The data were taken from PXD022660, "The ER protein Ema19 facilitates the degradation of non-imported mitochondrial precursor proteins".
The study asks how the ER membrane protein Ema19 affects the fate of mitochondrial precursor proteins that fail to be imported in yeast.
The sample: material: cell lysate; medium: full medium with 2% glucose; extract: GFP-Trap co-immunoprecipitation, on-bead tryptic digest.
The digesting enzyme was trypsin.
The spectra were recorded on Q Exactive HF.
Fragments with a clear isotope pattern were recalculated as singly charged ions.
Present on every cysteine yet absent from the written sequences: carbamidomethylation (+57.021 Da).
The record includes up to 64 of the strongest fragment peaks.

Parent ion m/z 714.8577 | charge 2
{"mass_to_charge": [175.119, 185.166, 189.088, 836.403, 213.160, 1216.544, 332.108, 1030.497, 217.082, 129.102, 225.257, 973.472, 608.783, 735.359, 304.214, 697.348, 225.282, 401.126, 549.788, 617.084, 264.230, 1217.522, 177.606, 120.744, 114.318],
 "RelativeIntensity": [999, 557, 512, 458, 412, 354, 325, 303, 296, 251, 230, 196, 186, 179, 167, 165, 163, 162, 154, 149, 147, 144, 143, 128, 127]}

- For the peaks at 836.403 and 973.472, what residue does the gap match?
  A difference of 137.069 is observed; it matches histidine (H), residue mass 137.059.

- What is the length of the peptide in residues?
  Number of residues: 13.

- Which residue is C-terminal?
  That is arginine (R).

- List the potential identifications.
  IVADGHTSSKEER [firm, 99%]

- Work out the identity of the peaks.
  y1+ (175.119), a2+ (185.166), int. TS (189.088), b2+ (213.160), y11++ (608.783), y6+ (735.359), y7+ (836.403), y8+ (973.472), y9+ (1030.497), y11+ (1216.544)

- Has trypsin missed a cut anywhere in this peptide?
  1, namely after K10.

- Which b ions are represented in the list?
  b2.

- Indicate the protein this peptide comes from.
  Oligomycin resistance ATP-dependent permease YOR1 (YOR1, P53049, Saccharomyces cerevisiae), residues 859 to 871.